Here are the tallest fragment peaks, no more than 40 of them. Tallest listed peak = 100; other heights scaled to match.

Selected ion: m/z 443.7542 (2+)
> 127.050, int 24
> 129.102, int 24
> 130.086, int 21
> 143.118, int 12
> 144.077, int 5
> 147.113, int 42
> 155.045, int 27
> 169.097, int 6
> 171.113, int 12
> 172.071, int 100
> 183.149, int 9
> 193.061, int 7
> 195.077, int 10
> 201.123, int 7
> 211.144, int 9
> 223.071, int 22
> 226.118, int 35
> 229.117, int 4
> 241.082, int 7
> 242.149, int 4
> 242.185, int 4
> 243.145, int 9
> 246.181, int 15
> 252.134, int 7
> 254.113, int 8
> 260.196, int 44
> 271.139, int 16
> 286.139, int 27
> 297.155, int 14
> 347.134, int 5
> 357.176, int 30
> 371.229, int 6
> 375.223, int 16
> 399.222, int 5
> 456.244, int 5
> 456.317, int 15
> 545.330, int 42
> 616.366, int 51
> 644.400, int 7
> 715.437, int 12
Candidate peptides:
1) GNVAGIDIK (confident, 99%)
Modifications: none; Precursor error: +2.1 ppm; Intensity explained: 72%; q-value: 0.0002; Neutral mass: 885.494 Da
Fragment assignments:
y1-H2O 129.10
y1-NH3 130.09
internal VA-CO 143.12
a2 144.08
y1 147.11
b2-NH3 155.05
internal VA 171.11
b2 172.07
internal ID-CO 201.12
internal ID 229.12
internal AGI 242.15
y2-H2O 242.19
a3 243.15
b3-NH3 254.11
y2 260.20
b3 271.14
internal GID 286.14
internal AGID 357.18
y3 375.22
internal GIDI 399.22
y5 545.33
y6 616.37
y7 715.44

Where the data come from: The sample derives from Drosophila melanogaster. Digestion enzyme: trypsin. Instrument and fragmentation method: Q Exactive, HCD.